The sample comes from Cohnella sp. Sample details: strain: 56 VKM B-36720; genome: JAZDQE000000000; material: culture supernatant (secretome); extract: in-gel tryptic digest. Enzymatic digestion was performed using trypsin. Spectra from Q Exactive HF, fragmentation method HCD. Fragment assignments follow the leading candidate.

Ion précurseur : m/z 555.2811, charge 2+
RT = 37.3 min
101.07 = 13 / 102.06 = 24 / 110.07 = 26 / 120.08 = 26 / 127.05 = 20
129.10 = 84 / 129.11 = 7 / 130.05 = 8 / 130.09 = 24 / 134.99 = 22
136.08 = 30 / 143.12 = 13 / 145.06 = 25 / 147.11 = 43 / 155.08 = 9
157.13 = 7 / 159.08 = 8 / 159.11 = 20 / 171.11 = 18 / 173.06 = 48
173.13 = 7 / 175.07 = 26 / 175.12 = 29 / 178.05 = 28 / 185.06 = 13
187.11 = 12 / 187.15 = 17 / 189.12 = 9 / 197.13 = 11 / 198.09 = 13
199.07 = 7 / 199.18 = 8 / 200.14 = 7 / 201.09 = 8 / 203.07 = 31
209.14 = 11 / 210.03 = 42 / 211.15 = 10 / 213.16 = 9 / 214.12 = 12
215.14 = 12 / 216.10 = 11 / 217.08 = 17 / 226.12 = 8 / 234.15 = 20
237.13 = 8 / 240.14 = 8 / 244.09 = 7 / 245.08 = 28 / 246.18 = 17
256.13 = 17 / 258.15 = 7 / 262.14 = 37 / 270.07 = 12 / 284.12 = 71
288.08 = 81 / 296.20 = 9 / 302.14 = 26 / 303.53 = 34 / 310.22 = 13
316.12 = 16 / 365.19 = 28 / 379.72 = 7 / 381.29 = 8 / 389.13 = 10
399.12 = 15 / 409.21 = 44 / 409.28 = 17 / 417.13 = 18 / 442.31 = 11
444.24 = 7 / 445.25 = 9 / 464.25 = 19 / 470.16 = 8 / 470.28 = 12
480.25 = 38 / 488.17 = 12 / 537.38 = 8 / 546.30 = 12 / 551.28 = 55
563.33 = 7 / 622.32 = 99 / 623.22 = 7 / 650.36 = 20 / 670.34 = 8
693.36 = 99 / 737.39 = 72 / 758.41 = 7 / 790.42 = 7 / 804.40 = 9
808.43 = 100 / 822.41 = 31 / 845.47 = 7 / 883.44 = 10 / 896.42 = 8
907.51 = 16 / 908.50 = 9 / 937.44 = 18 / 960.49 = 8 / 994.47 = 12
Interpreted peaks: {"147.11": "y1+ +K", "234.15": "y2+ +S", "365.19": "y3+ +M", "464.25": "y4+ +V", "563.33": "y5+ +V", "650.36": "y6+ +S", "737.39": "y7+ +S", "808.43": "y8+ +A", "203.07": "b2+ +DS", "302.14": "b3+ +V", "129.10": "y1-H2O+", "130.09": "y1-NH3+", "546.30": "y5-NH3+", "790.42": "y8-H2O+", "185.06": "b2-H2O+", "284.12": "b3-H2O+", "175.07": "a2+", "240.14": "SVA-H2O internal", "258.15": "SVA internal"}
ID: DSVASSVVMSK
Confidence: 99%
Modified residues: none; Molecular formula: C45H80N12O18S; Calculated mass: 1108.5434 Da; Backbone bonds with an ion: 9 of 10; Order not fixed by the main ion series: D1-S2